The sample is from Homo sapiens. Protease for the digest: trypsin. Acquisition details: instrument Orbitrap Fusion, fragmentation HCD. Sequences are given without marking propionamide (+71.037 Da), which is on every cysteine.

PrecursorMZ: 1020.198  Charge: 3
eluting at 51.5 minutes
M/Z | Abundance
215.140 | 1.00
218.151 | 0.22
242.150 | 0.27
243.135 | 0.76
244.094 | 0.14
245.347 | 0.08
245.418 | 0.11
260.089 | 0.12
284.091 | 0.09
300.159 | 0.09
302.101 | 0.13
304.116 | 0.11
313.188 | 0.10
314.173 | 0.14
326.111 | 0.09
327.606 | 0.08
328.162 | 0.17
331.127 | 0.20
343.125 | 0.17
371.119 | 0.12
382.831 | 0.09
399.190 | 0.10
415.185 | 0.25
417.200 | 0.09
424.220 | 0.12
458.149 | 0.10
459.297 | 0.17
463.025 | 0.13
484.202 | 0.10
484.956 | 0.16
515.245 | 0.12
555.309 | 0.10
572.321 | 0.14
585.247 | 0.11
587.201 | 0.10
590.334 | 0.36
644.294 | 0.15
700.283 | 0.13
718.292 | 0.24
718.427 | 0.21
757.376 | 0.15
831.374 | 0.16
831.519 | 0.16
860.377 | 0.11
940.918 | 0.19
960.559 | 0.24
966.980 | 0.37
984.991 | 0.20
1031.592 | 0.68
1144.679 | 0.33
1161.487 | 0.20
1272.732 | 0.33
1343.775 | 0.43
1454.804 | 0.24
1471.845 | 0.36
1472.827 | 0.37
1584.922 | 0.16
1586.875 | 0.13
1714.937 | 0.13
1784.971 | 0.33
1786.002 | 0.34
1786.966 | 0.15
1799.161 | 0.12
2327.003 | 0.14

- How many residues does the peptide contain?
  28 residues in total.

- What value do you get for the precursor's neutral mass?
  The value is 3057.572 Da, the product of (m/z − 1.00728) and 3.

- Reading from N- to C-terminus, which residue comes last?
  K, that is, lysine.

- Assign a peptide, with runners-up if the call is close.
  LEGDSTDLSDQIAELQAQIAELKMQLAK, 99%

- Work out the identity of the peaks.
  {"y(2)": 218.151, "y(4)": 459.297, "y(5)": 590.334, "y(6)": 718.427, "y(7)": 831.519, "y(8)": 960.559, "y(9)": 1031.592, "y(10)": 1144.679, "y(11)": 1272.732, "y(12)": 1343.775, "y(13)": 1471.845, "y(14)": 1584.922, "y(16)": 1784.971, "b(2)": 243.135, "b(3)": 300.159, "b(4)": 415.185, "b(7)": 718.292, "b(8)": 831.374, "b(11)": 1161.487, "y(13)-NH3": 1454.804, "b(5)-H2O": 484.202, "b(6)-H2O": 585.247, "b(7)-H2O": 700.283, "a(2)": 215.140, "internal QI": 242.150, "internal DQ": 244.094, "internal GDS": 260.089, "internal EGD-H2O": 284.091, "internal EGD": 302.101, "internal DST": 304.116, "internal QIA": 313.188, "internal IAE": 314.173, "internal QAQ": 328.162, "internal SDQ": 331.127, "internal STDL": 417.200}